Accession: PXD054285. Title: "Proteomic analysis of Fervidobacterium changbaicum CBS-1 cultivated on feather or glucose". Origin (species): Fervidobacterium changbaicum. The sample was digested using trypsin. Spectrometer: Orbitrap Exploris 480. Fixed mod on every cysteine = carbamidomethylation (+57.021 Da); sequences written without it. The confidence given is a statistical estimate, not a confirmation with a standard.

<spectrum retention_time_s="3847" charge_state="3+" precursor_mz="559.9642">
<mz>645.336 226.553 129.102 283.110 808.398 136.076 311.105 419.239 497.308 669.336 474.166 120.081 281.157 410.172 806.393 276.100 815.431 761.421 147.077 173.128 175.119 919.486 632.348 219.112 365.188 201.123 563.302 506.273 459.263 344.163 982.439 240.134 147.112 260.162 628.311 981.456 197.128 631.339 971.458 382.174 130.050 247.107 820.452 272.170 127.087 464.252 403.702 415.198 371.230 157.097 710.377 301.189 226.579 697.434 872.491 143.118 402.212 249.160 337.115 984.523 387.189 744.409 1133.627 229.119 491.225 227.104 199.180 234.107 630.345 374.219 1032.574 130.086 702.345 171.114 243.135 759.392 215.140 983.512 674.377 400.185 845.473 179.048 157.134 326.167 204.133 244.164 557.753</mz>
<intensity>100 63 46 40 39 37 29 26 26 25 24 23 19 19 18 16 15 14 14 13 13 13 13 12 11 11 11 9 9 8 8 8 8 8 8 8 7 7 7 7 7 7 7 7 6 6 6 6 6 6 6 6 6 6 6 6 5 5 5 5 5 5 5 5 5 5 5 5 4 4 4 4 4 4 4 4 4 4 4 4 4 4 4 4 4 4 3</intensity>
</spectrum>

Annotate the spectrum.
y1 +R = 175.119 | y2 +P = 272.170 | y3 +F = 419.239 | y4 +S = 506.273 | y5 +Y = 669.336 | y6 +H = 806.393 | y6++ = 403.702 | y7 +I = 919.486 | y8 +I = 1032.574 | y9 +T = 1133.627 | b8 = 872.491 | y3-NH3 = 402.212 | y5-H2O++ = 326.167 | b6-H2O = 628.311 | int. GVET = 387.189 | imm. F = 120.081 | imm. Y = 136.076

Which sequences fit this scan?
KMGVETIIHYSFPR [very strong]
Probably mixed in: IKEIMEAVSIPVM(ox)AK/3 at m/z 558.98, with y1 = 147.112 | y3 = 365.188 | b3 = 371.230 | y4 = 464.252 | y7 = 761.421 | b7 = 815.431